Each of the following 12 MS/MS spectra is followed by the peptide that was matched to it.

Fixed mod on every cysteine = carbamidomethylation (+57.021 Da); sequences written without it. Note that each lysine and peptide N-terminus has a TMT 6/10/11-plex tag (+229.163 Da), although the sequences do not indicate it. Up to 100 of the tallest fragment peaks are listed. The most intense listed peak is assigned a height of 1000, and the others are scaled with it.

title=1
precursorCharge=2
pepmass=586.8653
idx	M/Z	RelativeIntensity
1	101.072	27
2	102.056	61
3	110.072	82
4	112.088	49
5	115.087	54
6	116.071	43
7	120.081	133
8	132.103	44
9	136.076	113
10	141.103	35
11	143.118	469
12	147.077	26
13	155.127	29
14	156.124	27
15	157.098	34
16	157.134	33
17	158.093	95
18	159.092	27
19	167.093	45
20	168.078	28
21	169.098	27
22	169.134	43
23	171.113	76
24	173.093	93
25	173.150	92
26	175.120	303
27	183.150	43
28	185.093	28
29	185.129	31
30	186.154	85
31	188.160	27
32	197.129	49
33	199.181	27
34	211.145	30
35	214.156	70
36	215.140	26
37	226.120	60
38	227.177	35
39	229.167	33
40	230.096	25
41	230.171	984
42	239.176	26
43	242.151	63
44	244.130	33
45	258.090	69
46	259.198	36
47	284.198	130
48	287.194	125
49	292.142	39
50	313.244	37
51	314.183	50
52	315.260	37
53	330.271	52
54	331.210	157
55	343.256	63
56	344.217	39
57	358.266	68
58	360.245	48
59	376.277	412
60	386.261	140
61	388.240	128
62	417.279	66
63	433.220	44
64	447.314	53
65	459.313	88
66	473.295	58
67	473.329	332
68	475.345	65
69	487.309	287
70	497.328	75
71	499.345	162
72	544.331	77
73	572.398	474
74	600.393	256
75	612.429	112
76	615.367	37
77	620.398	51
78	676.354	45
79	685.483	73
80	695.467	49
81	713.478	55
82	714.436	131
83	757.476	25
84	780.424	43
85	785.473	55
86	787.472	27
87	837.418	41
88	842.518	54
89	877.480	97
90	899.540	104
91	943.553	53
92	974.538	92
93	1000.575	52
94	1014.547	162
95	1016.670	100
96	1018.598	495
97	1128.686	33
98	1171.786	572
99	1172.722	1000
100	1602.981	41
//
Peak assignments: 175.120 is y1 +R, 331.210 is y3 +GV, 787.472 is y7, 287.194 is b1 +G, 386.261 is b2 +V, 499.345 is b3 +L, 612.429 is b4 +I, 713.478 is b5 +T, 842.518 is b6 +E, 899.540 is b7 +G, 158.093 is y1-NH3, 314.183 is y3-NH3, 695.467 is b5-H2O, 259.198 is a1, 358.266 is a2, 685.483 is a5, 1172.722 is p, 102.056 is E immonium, 112.088 is R-NH3 immonium, 230.171 is tag ion
Candidate: GVLITEGVR (highly likely, 90%)
PTMs: only the fixed ones
Measured neutral mass: 1171.716 Da
Specificity: one end was not made by the enzyme

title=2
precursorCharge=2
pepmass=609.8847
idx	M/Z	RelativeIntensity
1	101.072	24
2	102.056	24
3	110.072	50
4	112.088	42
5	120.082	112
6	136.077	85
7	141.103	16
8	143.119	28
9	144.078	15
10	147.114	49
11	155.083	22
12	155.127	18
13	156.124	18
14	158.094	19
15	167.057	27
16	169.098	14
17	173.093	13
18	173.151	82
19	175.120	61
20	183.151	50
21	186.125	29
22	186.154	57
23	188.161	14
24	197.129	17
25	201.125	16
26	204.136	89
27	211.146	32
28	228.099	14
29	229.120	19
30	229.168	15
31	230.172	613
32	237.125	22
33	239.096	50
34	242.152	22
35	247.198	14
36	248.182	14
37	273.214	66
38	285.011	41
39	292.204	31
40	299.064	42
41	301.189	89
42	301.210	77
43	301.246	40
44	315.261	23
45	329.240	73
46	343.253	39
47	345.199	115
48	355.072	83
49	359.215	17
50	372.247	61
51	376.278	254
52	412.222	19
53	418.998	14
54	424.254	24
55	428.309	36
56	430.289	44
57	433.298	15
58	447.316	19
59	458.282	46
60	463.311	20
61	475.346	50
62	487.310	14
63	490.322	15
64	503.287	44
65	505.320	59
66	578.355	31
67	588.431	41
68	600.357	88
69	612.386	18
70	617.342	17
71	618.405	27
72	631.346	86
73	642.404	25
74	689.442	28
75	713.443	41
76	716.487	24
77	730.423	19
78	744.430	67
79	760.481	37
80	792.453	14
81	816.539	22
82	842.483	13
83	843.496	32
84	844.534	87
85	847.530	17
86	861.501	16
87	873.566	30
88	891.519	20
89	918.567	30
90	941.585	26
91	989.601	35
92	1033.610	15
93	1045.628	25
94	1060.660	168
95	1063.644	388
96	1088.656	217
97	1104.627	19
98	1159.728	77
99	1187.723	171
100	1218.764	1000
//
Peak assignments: 376.278 is y1 +K, 475.346 is y2 +V, 588.431 is y3 +L, 716.487 is y4 +Q, 847.530 is y5 +M, 918.567 is y6 +A, 301.210 is b1 +A, 372.247 is b2 +A, 503.287 is b3 +M, 631.346 is b4 +Q, 744.430 is b5 +L, 843.496 is b6 +V, 273.214 is a1, 1218.764 is p, 101.072 is Q immonium, 230.172 is tag ion
Candidate: AAMQLVK (highly likely, 85%)
PTMs: only the fixed ones
Measured neutral mass: 1217.755 Da
Specificity: one end was not made by the enzyme

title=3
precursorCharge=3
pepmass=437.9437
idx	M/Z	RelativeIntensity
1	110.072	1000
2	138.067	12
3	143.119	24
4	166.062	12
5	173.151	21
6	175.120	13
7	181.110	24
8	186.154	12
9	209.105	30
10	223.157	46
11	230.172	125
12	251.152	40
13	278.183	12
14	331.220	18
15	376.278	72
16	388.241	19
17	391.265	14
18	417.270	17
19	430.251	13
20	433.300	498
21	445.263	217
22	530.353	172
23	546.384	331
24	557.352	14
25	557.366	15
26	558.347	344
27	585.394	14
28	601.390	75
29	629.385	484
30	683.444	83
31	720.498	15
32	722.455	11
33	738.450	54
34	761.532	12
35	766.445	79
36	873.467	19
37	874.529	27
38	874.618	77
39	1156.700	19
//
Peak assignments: 376.278 is y1 +K, 433.300 is y2 +G, 546.384 is y3 +L, 683.444 is y4 +H, 331.220 is b1 +T, 388.241 is b2 +G, 445.263 is b3 +G, 558.347 is b4 +I, 629.385 is b5 +A, 766.445 is b6 +H, 417.270 is a3, 530.353 is a4, 601.390 is a5, 738.450 is a6, 181.110 is int AH-CO, 209.105 is int AH, 223.157 is int HL-CO, 251.152 is int HL, 110.072 is H immonium, 230.172 is tag ion
Candidate: TGGIAHLGK (almost certain, 99%)
PTMs: only the fixed ones
Measured neutral mass: 1310.809 Da
Specificity: one end was not made by the enzyme

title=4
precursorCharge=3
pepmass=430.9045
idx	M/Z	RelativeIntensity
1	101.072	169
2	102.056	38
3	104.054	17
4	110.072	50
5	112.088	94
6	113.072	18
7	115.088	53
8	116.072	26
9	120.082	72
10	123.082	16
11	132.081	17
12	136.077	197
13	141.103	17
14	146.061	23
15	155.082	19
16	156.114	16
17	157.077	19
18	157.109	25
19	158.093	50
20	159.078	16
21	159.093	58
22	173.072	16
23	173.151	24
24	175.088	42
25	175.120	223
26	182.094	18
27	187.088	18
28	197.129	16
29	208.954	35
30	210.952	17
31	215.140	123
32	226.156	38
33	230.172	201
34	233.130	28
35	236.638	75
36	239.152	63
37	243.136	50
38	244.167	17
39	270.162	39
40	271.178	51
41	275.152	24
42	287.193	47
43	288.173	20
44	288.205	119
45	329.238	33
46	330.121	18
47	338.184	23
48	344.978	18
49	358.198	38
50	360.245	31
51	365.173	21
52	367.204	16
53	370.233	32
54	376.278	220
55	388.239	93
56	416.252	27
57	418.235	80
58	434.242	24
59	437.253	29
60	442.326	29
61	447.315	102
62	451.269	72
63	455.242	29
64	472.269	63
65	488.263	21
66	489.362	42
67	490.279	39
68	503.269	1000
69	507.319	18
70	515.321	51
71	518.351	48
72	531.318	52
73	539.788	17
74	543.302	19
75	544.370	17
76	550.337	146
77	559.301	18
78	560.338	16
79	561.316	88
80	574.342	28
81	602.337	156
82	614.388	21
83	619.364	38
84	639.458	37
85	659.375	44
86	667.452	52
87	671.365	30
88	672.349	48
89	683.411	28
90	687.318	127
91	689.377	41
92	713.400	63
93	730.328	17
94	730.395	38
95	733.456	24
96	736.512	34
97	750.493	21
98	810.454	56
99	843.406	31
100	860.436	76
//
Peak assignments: 175.120 is y1 +R, 288.205 is y2 +I, 490.279 is y3 +W(ox), 561.316 is y4 +A, 689.377 is y5 +Q, 287.193 is b1 +G, 388.239 is b2 +T, 503.269 is b3 +D, 602.337 is b4 +V, 730.395 is b5 +Q, 157.109 is y1-H2O, 158.093 is y1-NH3, 271.178 is y2-NH3, 472.269 is y3-H2O, 672.349 is y5-NH3, 370.233 is b2-H2O, 360.245 is a2, 574.342 is a4, 101.072 is Q immonium, 112.088 is R-NH3 immonium, 159.093 is W immonium, 230.172 is tag ion
Candidate: GTDVQAW(ox)IR (highly likely, 90%)
PTMs: oxidation on W7
Measured neutral mass: 1289.692 Da

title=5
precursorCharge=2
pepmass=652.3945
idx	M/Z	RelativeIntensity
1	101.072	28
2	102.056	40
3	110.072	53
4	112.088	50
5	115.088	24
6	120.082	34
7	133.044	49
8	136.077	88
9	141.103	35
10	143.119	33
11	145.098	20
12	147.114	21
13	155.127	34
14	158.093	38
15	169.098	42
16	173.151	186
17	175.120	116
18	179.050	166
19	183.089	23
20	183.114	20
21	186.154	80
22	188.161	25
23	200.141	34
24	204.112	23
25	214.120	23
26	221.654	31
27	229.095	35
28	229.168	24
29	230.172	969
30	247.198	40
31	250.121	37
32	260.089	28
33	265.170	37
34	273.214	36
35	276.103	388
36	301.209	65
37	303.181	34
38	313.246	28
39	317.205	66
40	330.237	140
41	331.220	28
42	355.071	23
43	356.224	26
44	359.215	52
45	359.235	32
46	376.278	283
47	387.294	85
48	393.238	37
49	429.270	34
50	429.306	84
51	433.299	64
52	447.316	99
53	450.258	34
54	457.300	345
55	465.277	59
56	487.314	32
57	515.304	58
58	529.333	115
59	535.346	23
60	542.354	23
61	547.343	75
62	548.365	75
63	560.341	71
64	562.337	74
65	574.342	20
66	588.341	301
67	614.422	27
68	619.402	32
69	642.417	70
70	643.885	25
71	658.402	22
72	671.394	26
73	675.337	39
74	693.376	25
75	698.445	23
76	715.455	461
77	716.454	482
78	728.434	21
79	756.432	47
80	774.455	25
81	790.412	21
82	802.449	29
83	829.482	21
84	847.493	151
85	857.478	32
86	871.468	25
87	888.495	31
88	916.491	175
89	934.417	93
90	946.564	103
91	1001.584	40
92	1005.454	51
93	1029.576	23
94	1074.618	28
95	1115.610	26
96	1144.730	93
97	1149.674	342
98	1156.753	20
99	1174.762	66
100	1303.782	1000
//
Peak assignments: 376.278 is y1 +K, 447.316 is y2 +A, 548.365 is y3 +T, 619.402 is y4 +A, 716.454 is y5 +P, 847.493 is y6 +M, 946.564 is y7 +V, 457.300 is b2 +QV, 588.341 is b3 +M, 756.432 is b5 +PA, 857.478 is b6 +T, 698.445 is y5-H2O, 829.482 is y6-H2O, 465.277 is y7-NH3 2+, 330.237 is a1, 429.306 is a2, 560.341 is a3, 728.434 is a5, 643.885 is p-NH3 2+, 1303.782 is p, 101.072 is Q immonium, 230.172 is tag ion
Candidate: QVMPATAK (almost certain, 99%)
PTMs: only the fixed ones
Measured neutral mass: 1302.774 Da
Specificity: one end was not made by the enzyme

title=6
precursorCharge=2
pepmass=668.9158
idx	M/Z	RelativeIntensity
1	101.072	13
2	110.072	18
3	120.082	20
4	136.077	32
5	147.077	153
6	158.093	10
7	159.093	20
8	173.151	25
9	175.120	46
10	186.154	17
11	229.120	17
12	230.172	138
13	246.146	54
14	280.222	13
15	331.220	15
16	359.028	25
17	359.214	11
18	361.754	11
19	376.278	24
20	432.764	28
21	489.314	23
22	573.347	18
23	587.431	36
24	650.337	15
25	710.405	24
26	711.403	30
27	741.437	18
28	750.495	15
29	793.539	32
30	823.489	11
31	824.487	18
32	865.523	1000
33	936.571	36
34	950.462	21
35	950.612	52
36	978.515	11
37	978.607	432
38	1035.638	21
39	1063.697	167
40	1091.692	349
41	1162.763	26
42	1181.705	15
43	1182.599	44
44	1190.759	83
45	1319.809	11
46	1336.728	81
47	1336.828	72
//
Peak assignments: 147.077 is y1 +Q, 246.146 is y2 +V, 587.431 is b1 +K, 750.495 is b2 +Y, 865.523 is b3 +D, 978.607 is b4 +L, 1091.692 is b5 +I, 1190.759 is b6 +V, 229.120 is y2-NH3, 950.612 is a4, 1063.697 is a5, 1162.763 is a6, 1336.828 is p, 101.072 is Q immonium, 136.077 is Y immonium, 230.172 is tag ion
Candidate: KYDLIVQ (almost certain, 98%)
PTMs: only the fixed ones
Measured neutral mass: 1335.817 Da
Specificity: one end was not made by the enzyme

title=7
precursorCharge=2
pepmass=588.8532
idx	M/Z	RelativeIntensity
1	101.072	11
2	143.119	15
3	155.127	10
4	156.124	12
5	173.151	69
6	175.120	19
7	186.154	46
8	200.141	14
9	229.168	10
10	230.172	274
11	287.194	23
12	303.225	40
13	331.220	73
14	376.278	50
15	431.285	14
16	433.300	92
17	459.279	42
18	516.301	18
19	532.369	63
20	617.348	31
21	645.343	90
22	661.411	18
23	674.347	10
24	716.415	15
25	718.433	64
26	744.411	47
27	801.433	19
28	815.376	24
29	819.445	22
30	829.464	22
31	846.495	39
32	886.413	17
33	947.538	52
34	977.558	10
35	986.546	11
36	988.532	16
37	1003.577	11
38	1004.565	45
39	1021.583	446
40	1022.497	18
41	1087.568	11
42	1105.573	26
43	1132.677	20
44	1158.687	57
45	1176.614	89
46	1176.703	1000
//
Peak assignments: 376.278 is y1 +K, 433.300 is y2 +G, 532.369 is y3 +V, 661.411 is y4 +E, 718.433 is y5 +G, 846.495 is y6 +Q, 331.220 is b1 +T, 459.279 is b2 +Q, 516.301 is b3 +G, 645.343 is b4 +E, 744.411 is b5 +V, 801.433 is b6 +G, 829.464 is y6-NH3, 303.225 is a1, 431.285 is a2, 617.348 is a4, 716.415 is a5, 1176.703 is p, 101.072 is Q immonium, 230.172 is tag ion
Candidate: TQGEVGK (almost certain, 99%)
PTMs: only the fixed ones
Measured neutral mass: 1175.692 Da
Specificity: one end was not made by the enzyme

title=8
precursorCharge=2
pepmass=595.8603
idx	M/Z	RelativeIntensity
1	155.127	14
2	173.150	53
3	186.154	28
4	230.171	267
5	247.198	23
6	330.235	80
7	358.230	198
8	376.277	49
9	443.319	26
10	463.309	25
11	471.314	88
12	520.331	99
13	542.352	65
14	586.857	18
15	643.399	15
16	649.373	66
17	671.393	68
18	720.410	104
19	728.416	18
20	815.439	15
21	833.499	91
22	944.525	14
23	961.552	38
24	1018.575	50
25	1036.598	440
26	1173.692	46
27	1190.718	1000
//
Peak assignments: 376.277 is y1 +K, 463.309 is y2 +S, 520.331 is y3 +G, 649.373 is y4 +E, 720.410 is y5 +A, 833.499 is y6 +L, 358.230 is b1 +Q, 471.314 is b2 +L, 542.352 is b3 +A, 671.393 is b4 +E, 728.416 is b5 +G, 330.235 is a1, 443.319 is a2, 643.399 is a4, 586.857 is p-H2O 2+, 1190.718 is p, 230.171 is tag ion
Candidate: QLAEGSK (almost certain, 99%)
PTMs: only the fixed ones
Measured neutral mass: 1189.706 Da
Specificity: one end was not made by the enzyme

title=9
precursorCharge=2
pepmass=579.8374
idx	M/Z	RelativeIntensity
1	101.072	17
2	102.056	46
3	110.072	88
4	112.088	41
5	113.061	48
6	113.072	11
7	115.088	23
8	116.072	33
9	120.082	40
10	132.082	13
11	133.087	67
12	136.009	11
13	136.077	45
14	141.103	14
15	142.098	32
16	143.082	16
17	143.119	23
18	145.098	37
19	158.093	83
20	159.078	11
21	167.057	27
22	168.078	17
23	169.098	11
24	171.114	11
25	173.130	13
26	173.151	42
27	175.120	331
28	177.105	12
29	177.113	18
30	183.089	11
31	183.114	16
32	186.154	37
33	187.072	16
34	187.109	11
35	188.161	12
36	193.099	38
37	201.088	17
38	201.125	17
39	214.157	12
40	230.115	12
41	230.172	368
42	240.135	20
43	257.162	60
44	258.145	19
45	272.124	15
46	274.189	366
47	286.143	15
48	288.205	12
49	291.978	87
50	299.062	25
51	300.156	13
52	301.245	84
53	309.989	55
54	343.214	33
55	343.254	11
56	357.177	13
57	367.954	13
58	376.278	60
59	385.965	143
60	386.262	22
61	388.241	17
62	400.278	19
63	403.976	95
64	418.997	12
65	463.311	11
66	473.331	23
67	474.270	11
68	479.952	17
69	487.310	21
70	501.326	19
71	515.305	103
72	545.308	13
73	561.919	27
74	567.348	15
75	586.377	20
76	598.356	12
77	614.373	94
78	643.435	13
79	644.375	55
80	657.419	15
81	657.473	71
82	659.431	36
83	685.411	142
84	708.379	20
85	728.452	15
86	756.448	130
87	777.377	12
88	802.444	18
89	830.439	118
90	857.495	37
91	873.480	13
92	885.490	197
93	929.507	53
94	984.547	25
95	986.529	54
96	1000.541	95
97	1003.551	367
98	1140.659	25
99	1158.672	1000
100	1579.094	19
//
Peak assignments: 175.120 is y1 +R, 274.189 is y2 +V, 474.270 is y4 +AE, 545.308 is y5 +A, 644.375 is y6 +V, 830.439 is y8 +GQ(deam), 386.262 is b2 +VG, 515.305 is b3 +Q(deam), 614.373 is b4 +V, 685.411 is b5 +A, 756.448 is b6 +A, 885.490 is b7 +E, 158.093 is y1-NH3, 257.162 is y2-NH3, 301.245 is a1, 487.310 is a3, 586.377 is a4, 657.419 is a5, 728.452 is a6, 857.495 is a7, 1158.672 is p, 272.124 is int AAE, 286.143 is int GQ(deam)V, 300.156 is int Q(deam)VA, 357.177 is int GQ(deam)VA, 102.056 is E immonium, 112.088 is R-NH3 immonium, 230.172 is tag ion
Candidate: VGQ(deam)VAAEVR (almost certain, 99%)
PTMs: deamidation on Q3
Measured neutral mass: 1157.660 Da

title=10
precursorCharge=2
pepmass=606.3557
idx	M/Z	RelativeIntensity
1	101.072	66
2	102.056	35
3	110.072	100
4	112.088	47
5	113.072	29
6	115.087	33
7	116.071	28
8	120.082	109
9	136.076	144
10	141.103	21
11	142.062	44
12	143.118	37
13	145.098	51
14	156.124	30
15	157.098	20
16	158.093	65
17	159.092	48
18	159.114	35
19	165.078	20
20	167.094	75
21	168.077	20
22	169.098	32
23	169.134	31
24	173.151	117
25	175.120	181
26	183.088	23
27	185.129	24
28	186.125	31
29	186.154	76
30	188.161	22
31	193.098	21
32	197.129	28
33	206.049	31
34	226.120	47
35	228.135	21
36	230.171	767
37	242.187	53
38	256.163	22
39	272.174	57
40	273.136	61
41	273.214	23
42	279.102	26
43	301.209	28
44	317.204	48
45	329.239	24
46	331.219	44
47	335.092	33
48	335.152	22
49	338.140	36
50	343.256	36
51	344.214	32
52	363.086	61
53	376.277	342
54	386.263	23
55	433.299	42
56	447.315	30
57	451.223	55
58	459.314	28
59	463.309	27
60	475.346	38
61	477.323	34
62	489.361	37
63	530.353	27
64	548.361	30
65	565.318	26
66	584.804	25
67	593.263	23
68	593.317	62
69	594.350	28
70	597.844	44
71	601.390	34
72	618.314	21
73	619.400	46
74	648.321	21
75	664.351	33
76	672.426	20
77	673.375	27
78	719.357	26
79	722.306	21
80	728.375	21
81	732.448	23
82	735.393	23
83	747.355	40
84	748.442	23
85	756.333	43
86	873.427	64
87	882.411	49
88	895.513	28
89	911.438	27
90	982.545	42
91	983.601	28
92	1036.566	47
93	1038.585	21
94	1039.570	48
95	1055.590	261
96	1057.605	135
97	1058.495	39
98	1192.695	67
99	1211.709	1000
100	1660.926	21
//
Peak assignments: 376.277 is y1 +K, 477.323 is y2 +T, 548.361 is y3 +A, 619.400 is y4 +A, 748.442 is y5 +E, 895.513 is y6 +F, 317.204 is b1 +S, 593.317 is b3 +FE, 664.351 is b4 +A, 735.393 is b5 +A, 459.314 is y2-H2O, 530.353 is y3-H2O, 601.390 is y4-H2O, 565.318 is a3, 597.844 is p-NH3 2+, 1211.709 is p, 102.056 is E immonium, 120.082 is F immonium, 230.171 is tag ion
Candidate: SFEAATK (highly likely, 85%)
PTMs: only the fixed ones
Measured neutral mass: 1210.697 Da
Specificity: one end was not made by the enzyme

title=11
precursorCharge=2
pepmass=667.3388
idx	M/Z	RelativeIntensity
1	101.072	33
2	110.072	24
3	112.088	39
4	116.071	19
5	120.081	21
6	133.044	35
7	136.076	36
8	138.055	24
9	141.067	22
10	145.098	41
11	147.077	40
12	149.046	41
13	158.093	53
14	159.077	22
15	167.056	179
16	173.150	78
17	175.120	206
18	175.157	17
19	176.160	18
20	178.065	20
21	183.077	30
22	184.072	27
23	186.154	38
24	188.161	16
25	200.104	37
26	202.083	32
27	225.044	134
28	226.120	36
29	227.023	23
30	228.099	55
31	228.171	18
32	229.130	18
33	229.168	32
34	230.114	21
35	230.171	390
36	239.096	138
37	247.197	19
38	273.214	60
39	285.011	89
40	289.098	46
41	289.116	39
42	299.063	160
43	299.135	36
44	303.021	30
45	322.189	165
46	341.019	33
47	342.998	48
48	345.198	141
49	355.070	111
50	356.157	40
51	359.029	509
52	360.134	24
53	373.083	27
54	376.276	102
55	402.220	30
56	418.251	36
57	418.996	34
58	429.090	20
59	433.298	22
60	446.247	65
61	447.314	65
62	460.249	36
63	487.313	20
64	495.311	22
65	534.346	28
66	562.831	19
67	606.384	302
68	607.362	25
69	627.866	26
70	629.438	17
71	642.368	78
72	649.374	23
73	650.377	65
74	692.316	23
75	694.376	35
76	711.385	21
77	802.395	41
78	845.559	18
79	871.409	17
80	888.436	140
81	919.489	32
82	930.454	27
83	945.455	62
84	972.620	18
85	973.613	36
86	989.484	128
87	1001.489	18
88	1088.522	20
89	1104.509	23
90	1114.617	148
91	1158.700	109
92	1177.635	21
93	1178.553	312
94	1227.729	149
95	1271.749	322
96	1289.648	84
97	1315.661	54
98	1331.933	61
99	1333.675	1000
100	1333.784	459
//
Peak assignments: 175.120 is y1 +R, 692.316 is y6, 888.436 is y8 +PV, 989.484 is y9 +T, 345.198 is b1 +D, 446.247 is b2 +T, 642.368 is b4 +PV, 802.395 is b5 +C, 930.454 is b6 +Q, 1001.489 is b7 +A, 1088.522 is b8 +S, 158.093 is y1-NH3, 229.130 is y2-NH3, 871.409 is y8-NH3, 418.251 is a2, 1333.675 is p, 101.072 is Q immonium, 112.088 is R-NH3 immonium, 133.044 is C(cam) immonium, 230.171 is tag ion
Candidate: DTPVCQASAR (highly likely, 90%)
PTMs: only the fixed ones
Measured neutral mass: 1332.663 Da
Specificity: one end was not made by the enzyme

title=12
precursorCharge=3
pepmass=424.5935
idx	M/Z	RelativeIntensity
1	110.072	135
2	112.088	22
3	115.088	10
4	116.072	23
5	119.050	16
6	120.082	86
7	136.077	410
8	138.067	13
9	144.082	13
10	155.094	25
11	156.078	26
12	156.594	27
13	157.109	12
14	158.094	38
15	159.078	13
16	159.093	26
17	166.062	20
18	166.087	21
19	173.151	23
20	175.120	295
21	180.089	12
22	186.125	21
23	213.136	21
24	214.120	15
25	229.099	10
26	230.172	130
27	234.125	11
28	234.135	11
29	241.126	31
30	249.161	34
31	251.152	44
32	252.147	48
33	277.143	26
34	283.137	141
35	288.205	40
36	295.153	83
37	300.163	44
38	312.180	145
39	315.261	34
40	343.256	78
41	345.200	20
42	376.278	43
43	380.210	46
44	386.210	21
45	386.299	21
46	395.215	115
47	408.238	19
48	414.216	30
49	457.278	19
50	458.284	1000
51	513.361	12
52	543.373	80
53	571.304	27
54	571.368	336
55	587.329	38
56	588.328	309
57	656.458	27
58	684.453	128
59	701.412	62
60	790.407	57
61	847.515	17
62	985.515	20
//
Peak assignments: 175.120 is y1 +R, 312.180 is y2 +H, 156.594 is y2 2+, 213.136 is y3 2+ +L, 588.328 is y4 +Y, 701.412 is y5 +L, 343.256 is b1 +I, 458.284 is b2 +D, 571.368 is b3 +I, 684.453 is b4 +L, 847.515 is b5 +Y, 157.109 is y1-H2O, 158.094 is y1-NH3, 295.153 is y2-NH3, 408.238 is y3-NH3, 571.304 is y4-NH3, 315.261 is a1, 543.373 is a3, 656.458 is a4, 251.152 is int LH, 414.216 is int YLH, 110.072 is H immonium, 112.088 is R-NH3 immonium, 136.077 is Y immonium, 230.172 is tag ion
Candidate: IDILYLHR (almost certain, 99%)
PTMs: only the fixed ones
Measured neutral mass: 1270.759 Da
Specificity: one end was not made by the enzyme

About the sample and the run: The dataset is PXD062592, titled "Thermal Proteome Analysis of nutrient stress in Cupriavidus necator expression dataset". The analysed material came from Cupriavidus necator H16. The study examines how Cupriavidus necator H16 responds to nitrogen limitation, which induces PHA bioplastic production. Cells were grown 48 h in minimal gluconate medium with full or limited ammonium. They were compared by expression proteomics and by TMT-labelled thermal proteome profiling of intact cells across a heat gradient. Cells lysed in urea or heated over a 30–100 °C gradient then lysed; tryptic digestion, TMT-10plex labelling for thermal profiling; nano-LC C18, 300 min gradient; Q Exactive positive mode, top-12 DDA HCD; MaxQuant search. The peptides come from proteins digested with trypsin. The data come from Q Exactive. These are deconvoluted peaks, so an ion of higher charge, the precursor included, can appear at its 1+ m/z.